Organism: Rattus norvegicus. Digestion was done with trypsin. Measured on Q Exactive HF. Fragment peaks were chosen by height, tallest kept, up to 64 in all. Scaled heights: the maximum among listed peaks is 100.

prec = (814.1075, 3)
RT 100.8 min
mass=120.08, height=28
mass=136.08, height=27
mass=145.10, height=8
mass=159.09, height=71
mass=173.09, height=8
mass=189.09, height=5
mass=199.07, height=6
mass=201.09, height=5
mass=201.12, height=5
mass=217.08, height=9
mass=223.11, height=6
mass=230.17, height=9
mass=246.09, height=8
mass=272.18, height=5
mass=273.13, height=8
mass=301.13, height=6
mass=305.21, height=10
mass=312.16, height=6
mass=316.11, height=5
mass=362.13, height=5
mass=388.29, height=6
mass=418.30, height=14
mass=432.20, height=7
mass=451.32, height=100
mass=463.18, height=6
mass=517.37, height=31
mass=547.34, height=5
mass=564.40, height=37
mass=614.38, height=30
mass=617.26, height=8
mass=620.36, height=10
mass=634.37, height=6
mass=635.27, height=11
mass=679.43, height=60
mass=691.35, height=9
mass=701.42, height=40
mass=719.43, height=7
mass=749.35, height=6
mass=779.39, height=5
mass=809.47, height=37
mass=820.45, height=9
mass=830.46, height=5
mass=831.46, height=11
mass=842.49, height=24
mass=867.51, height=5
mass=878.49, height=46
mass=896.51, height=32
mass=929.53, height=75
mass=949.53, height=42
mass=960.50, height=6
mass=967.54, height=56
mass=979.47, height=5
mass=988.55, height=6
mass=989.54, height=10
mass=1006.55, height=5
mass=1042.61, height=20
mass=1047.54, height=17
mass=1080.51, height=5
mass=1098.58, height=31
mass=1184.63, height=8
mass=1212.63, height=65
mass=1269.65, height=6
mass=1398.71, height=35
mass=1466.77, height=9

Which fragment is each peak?
- 451.32: y1
- 564.40: y2
- 679.43: y3
- 842.49: y4
- 929.53: y5
- 1042.61: y6
- 418.30: b1
- 517.37: b2
- 809.47: b4
- 896.51: b5
- 967.54: b6
- 1098.58: b7
- 1212.63: b8
- 1398.71: b9
- 878.49: b5-H2O
- 949.53: b6-H2O
- 1184.63: a8
- 189.09: ES-CO internal
- 199.07: ES-H2O internal
- 201.12: IS internal
- 217.08: ES internal
- 246.09: MN internal
- 273.13: NW-CO internal
- 301.13: NW internal
- 136.08: imm(Y)
- 159.09: imm(W)
- 305.21: cleaved tag

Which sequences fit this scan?
  (tmtpro)-LVYESAMNWISYDLK(tmtpro) [0.99]

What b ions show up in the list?
b1, b2, b4, b5, b6, b7, b8 and b9.